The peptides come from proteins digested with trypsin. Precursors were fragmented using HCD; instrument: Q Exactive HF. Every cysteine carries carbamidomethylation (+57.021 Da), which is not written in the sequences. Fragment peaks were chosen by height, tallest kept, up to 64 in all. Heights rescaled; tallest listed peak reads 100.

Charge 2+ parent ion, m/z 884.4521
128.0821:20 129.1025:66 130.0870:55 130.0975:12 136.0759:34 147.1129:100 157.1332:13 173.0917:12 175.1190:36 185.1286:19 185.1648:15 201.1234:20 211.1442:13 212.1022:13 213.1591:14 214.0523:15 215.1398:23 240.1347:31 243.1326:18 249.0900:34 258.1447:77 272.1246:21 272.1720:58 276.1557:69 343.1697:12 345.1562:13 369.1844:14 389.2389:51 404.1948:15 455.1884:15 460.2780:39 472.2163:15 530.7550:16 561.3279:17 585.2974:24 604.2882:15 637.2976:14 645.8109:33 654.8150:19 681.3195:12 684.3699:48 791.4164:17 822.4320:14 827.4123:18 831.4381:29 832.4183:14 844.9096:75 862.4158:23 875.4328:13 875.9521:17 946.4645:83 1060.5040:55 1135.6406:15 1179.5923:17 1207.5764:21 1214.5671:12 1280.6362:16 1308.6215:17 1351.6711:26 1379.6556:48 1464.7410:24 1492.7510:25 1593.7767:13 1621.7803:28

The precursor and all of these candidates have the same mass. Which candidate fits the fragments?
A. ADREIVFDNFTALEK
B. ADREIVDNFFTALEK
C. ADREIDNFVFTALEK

ADREIVFDNFTALEK, choice A.

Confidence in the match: confident
Fragment ions: 129.1025 -> y1-H2O | 130.0870 -> y1-NH3 | 147.1129 -> y1 | 157.1332 -> AL-CO internal | 173.0917 -> TA internal | 185.1286 -> AL internal | 185.1648 -> IV-CO internal | 213.1591 -> IV internal | 215.1398 -> EI-CO internal | 243.1326 -> EI internal | 258.1447 -> y2-H2O | 276.1557 -> y2 | 343.1697 -> b3 | 389.2389 -> y3 | 455.1884 -> b4-NH3 | 460.2780 -> y4 | 472.2163 -> b4 | 530.7550 -> b9++ | 561.3279 -> y5 | 585.2974 -> b5 | 604.2882 -> b10++ | 645.8109 -> b11-H2O++ | 654.8150 -> b11++ | 681.3195 -> b12-H2O++ | 684.3699 -> b6 | 791.4164 -> y13++ | 822.4320 -> y7 | 831.4381 -> b7 | 875.4328 -> precursor-H2O++ | 946.4645 -> b8 | 1060.5040 -> b9 | 1207.5764 -> b10 | 1308.6215 -> b11 | 1351.6711 -> a12 | 1379.6556 -> b12 | 1464.7410 -> a13 | 1492.7510 -> b13 | 1621.7803 -> b14